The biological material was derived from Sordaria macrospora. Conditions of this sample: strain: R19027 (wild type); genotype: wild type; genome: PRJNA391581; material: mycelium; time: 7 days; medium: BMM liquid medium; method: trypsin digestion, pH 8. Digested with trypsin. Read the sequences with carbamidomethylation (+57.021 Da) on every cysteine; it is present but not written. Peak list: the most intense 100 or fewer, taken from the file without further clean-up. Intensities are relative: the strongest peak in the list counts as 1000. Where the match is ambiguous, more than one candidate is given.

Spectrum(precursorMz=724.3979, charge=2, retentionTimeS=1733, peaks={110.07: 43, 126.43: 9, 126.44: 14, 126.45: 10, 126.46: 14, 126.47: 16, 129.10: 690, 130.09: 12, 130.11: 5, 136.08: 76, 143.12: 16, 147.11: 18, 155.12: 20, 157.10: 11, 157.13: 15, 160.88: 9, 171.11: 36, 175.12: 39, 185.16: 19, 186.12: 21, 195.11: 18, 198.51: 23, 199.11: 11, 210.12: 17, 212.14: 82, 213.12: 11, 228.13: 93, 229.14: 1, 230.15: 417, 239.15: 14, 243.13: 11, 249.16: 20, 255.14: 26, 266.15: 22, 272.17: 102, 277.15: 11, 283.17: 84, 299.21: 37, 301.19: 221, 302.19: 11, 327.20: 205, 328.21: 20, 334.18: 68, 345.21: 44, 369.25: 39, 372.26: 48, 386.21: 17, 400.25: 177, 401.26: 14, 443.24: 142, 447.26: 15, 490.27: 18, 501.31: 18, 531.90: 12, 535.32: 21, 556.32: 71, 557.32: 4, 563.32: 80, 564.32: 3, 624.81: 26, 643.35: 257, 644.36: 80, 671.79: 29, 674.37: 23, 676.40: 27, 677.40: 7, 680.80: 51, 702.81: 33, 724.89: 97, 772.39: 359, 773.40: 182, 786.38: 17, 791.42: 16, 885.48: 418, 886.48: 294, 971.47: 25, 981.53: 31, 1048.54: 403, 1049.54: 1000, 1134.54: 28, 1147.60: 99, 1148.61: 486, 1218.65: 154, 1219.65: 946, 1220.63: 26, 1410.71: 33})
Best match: TKAVYIESIGNPR (confidence 99%)
Modified residues: none
Molecular formula: C64H106N18O20
Error: -1.3 ppm
Protein: O-acetylhomoserine aminocarboxypropyltransferase (SMACR_02379, A0A8S8ZSU4)
Position in protein: 146-158
Order not fixed by the main ion series: T1-K2
Ions assigned:
136.08: imm. Y
143.12: AV-CO internal
171.11: AV internal
175.12: y1
212.14: b2-H2O
213.12: b2-NH3
230.15: b2
243.13: IE internal
249.16: YI-CO internal
255.14: y2-NH3
272.17: y2
277.15: YI internal
283.17: b3-H2O
299.21: KAV internal
301.19: b3
302.19: b3 isotope
334.18: AVY internal
372.26: a4
386.21: y3
400.25: b4
401.26: b4 isotope
443.24: y4
447.26: AVYI internal
535.32: a5
556.32: y5
557.32: y5 isotope
563.32: b5
564.32: b5 isotope
643.35: y6
644.36: y6 isotope
676.40: b6
677.40: b6 isotope
772.39: y7
773.40: y7 isotope
885.48: y8
886.48: y8 isotope
1048.54: y9
1218.65: y11